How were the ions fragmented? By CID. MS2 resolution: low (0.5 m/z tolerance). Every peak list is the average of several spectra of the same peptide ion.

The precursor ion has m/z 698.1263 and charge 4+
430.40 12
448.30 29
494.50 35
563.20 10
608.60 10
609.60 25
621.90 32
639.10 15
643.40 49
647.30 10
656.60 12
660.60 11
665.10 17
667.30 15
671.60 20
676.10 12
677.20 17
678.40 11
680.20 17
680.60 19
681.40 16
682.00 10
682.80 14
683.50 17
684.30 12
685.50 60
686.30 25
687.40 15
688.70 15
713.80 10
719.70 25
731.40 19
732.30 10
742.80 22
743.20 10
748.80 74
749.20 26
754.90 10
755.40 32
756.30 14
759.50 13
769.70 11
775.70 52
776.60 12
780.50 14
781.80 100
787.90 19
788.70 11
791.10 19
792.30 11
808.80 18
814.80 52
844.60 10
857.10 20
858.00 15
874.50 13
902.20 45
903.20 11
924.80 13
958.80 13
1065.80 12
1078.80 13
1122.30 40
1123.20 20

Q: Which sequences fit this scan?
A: GYKVVSGGTDNHLFLVDLVDKNLTGK [firm]

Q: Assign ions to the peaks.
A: 660.60 = y6, 775.70 = y7, 494.50 = y9^2, 1122.30 = y21^2, 781.80 = y22^3, 814.80 = y23^3, 608.60 = b12^2, 665.10 = b13^2, 844.60 = b16^2, 902.20 = b17^2, 958.80 = b18^2, 1065.80 = b20^2, 430.40 = b4-H2O, 748.80 = y21^3 or b8, 1078.80 = b11 or y20^2, 776.60 = y7 isotope

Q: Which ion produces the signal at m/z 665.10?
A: Peak at m/z 665.10, assigned b13^2: the first 13 residues (GYKVVSGGTDNHL), charge 2+.